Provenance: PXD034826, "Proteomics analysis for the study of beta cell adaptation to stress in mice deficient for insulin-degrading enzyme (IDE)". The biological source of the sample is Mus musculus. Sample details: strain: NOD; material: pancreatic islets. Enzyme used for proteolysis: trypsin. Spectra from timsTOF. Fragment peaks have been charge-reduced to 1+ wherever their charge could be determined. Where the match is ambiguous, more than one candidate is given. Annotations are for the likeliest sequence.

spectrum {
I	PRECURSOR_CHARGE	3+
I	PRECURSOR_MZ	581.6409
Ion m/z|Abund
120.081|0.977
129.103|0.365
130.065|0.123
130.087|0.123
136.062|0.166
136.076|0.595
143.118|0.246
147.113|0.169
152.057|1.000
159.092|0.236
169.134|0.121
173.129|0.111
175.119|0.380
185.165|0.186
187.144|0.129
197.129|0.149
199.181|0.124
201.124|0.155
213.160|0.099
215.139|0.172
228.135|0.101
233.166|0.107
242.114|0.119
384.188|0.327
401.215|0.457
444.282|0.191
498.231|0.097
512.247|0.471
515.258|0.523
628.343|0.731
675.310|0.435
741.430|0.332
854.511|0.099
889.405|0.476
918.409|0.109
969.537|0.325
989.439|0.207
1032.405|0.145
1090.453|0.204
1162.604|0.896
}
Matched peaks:
mz,ion
628.34,y5
136.08,imm(Y)
515.26,y4
889.41,b8
512.25,b5
401.22,y3
675.31,b6
175.12,y1
741.43,y6
384.19,b4
969.54,y8
242.11,b2
228.14,internal LN
854.51,y7
498.23,y4-NH3
Best candidate: (cam)-SPAAQYVDLLLNPER [70%]; else another sequence or form [30%]